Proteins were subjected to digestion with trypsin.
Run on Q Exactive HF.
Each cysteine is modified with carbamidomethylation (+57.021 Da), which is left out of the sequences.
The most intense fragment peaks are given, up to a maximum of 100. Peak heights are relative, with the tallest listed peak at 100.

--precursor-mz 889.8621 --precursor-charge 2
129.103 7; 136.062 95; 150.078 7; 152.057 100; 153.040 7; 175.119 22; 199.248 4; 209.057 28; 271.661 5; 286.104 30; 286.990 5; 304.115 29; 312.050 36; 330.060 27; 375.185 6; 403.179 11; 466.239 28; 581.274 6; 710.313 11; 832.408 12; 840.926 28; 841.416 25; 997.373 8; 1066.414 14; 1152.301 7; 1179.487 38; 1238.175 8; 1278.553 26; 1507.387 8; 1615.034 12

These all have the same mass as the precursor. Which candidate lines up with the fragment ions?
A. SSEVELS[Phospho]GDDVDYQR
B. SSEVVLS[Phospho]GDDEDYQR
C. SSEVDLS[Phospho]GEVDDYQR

Answer: B

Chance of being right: 99%
Explained peaks:
| m/z | ion |
|---|---|
| 175.119 | y1 |
| 466.239 | y3 |
| 581.274 | y4 |
| 710.313 | y5 |
| 997.373 | y8 |
| 304.115 | b3 |
| 403.179 | b4 |
| 1066.414 | y9-H3PO4 |
| 1179.487 | y10-H3PO4 |
| 1278.553 | y11-H3PO4 |
| 286.104 | b3-H2O |